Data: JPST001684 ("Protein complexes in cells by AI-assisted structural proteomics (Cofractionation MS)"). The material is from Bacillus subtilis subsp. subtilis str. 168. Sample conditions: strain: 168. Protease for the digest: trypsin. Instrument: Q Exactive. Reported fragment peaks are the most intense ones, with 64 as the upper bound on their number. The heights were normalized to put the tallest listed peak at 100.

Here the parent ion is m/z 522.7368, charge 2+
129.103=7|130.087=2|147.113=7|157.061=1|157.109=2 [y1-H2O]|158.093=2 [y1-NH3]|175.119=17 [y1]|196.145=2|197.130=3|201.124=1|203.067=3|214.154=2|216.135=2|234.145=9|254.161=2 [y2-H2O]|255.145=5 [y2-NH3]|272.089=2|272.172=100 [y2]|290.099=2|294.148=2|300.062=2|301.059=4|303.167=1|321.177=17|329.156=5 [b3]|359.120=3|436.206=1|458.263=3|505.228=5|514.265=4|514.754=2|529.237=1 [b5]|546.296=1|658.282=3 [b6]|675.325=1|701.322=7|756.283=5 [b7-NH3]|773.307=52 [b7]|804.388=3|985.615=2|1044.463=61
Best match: RGDAEEDPR, 0.99
Molecular formula: C40H65N15O18 | Theoretical neutral mass: 1043.4632 Da | Precursor error: -4.0 ppm | Neutral mass: 1043.459 Da | Order not shown by the fragments: R1-D3, A4-E5